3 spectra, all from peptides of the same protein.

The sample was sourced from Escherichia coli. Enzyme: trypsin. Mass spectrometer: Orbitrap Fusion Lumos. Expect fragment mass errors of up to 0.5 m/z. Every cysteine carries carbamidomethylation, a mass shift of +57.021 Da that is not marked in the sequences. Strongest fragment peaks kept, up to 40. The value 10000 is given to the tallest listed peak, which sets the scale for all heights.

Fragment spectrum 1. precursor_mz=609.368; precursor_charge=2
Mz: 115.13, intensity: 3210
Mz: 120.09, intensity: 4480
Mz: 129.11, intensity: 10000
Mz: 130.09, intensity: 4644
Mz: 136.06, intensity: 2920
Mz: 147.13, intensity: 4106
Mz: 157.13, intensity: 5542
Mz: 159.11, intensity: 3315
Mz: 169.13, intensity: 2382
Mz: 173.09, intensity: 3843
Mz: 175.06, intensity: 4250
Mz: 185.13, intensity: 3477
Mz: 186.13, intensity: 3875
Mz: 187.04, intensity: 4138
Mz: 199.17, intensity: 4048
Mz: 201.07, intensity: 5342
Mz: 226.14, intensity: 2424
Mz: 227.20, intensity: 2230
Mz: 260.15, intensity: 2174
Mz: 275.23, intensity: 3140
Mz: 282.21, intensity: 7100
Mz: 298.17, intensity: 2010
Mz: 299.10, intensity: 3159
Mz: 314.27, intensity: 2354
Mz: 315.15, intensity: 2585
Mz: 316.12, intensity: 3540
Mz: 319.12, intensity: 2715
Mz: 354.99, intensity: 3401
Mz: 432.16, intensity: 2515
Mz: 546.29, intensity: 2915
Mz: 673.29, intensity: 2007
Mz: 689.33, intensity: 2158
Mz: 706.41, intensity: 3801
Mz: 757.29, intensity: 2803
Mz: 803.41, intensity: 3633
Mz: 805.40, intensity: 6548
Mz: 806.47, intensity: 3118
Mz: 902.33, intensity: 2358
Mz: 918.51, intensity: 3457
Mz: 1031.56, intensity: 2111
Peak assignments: 129.11 = y1-H2O, 147.13 = y1, 159.11 = a2, 169.13 = b2-H2O, 187.04 = b2, 275.23 = y2, 282.21 = b3-H2O, 546.29 = y5, 689.33 = y6-NH3, 706.41 = y6, 805.40 = y7, 806.47 = y7 13C, 918.51 = y8, 1031.56 = y9
Peptide: VSLIVCSALKK (confidence 99%)

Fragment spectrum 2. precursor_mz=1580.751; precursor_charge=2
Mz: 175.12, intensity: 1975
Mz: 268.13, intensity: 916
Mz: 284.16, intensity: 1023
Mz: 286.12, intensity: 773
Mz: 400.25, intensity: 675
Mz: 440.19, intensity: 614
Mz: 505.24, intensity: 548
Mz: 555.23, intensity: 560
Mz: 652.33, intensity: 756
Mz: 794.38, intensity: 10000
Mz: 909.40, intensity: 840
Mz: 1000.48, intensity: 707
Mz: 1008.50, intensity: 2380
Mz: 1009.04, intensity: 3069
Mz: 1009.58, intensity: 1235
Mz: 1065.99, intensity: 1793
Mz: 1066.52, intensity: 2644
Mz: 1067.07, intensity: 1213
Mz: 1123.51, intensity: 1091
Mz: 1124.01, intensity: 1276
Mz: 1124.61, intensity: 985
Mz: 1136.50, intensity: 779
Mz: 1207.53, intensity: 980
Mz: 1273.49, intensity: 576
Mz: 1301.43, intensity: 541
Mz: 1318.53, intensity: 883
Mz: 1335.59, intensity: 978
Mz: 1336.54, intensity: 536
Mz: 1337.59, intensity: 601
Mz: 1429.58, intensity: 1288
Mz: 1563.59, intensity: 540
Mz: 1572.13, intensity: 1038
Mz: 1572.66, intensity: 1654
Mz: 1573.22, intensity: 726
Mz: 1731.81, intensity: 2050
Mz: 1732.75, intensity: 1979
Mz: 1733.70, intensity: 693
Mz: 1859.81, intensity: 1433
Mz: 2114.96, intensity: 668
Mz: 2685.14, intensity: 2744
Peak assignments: 175.12 = y1 or a2, 286.12 = y2-NH3, 505.24 = y4, 555.23 = b6-H2O, 652.33 = y5, 794.38 = y7, 909.40 = y8, 1008.50 = y17 2+, 1066.52 = y18 2+, 1124.01 = y19 2+, 1136.50 = y10, 1207.53 = y11, 1273.49 = a12, 1301.43 = b12, 1318.53 = y12-NH3, 1335.59 = y12, 1336.54 = y12 13C, 1429.58 = b13, 1572.66 = parent-NH3 2+, 1731.81 = y15, 1732.75 = y15 13C, 1859.81 = y16, 2685.14 = y23
Peptide: MASGEPLNDDDRKPWLQALNDAAFAMQR (confidence 99%)

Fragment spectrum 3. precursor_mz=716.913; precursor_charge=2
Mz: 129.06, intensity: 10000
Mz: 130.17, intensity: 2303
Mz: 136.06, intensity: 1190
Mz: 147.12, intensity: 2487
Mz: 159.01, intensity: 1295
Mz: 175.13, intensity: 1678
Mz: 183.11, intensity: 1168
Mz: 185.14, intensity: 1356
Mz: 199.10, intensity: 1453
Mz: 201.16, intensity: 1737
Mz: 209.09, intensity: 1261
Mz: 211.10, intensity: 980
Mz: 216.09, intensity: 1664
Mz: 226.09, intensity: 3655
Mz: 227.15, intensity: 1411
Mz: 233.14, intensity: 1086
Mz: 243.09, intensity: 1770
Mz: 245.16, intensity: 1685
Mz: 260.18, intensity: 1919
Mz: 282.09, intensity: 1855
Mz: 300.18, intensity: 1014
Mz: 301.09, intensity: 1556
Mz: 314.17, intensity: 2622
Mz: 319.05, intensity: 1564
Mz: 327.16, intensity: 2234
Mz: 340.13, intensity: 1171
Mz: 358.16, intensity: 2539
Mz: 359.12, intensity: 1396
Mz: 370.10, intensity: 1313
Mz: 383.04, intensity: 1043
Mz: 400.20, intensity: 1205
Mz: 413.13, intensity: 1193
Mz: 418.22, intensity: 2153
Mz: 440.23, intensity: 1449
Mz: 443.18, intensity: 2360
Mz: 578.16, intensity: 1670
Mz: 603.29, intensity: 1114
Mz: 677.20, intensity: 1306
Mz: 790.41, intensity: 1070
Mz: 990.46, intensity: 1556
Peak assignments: 129.06 = y1-H2O, 147.12 = y1, 199.10 = b2-NH3, 216.09 = b2, 243.09 = y2-NH3, 260.18 = y2, 314.17 = y3-NH3, 327.16 = b3-NH3, 400.20 = y4-H2O, 418.22 = y4, 443.18 = b4, 578.16 = y5, 677.20 = y6, 790.41 = y7, 990.46 = y9
Peptide: TNKVSLIVCSALK (confidence 99%)

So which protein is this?
Thermoresistant gluconokinase (gntK, P46859).

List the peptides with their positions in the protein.
MASGEPLNDDDRKPWLQALNDAAFAMQR (51-78), TNKVSLIVCSALK (79-91), VSLIVCSALKK (82-92).

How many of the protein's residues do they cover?
That is 42 of 175 residues, so 24%.